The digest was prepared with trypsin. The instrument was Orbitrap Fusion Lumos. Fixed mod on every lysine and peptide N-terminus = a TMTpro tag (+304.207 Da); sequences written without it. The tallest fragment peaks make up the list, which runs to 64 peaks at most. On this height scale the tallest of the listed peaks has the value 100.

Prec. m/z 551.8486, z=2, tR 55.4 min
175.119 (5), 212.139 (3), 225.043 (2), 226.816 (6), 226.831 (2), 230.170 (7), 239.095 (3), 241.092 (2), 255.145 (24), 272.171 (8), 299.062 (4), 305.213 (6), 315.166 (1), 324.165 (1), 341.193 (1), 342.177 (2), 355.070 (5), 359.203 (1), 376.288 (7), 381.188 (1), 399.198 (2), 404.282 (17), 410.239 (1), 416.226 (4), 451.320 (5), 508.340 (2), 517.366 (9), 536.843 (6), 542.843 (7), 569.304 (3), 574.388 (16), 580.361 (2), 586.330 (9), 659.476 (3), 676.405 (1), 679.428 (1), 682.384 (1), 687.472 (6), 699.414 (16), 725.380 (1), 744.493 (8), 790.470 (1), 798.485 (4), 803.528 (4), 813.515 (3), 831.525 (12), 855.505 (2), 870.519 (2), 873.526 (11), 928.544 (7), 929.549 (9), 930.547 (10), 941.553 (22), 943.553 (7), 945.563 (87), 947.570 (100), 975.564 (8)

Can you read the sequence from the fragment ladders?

The 2+ precursor at m/z 551.8486 corresponds to a neutral mass of 1101.683 Da.

y series, C-terminal residue first, counted from water plus a proton (19.018):
y1 175.119: +156.101 = R
y2 272.171: +97.052 = P
y3 359.203: +87.032 = S
y4 416.226: +57.023 = G
y6 586.330: +170.104 = possibly A + V, or G + L/I (order not shown)
y7 699.414: +113.084 = L/I
MH+ - last y ion: 403.28 = V with the terminal +304.21

We read the b series from the N-terminus, starting from a proton (1.007):
b1 404.282: +403.275 = V with the terminal +304.21
b2 517.366: +113.084 = L/I
b3 574.388: +57.022 = G
b4 687.472: +113.084 = L/I
b5 744.493: +57.021 = G
b6 831.525: +87.032 = S
The gap from the last b ion to the whole peptide (MH+, less water) is 253.15, which corresponds to possibly P + R (order not shown)

Answer: the peptide is VIGIGSPR, with calculated mass 1101.683 Da. Note that the steps do not separate L from I.

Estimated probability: 0.99
Peak assignments:
* 175.119 = y1+
* 255.145 = y2-NH3+
* 272.171 = y2+
* 305.213 = cleaved tag
* 315.166 = internal GIGS
* 341.193 = y3-H2O+
* 342.177 = y3-NH3+
* 359.203 = y3+
* 376.288 = a1+
* 399.198 = y4-NH3+
* 404.282 = b1+
* 416.226 = y4+
* 517.366 = b2+
* 542.843 = precursor-H2O++
* 569.304 = y6-NH3+
* 574.388 = b3+
* 586.330 = y6+
* 659.476 = a4+
* 682.384 = y7-NH3+
* 687.472 = b4+
* 699.414 = y7+
* 744.493 = b5+
* 803.528 = a6+
* 813.515 = b6-H2O+
* 831.525 = b6+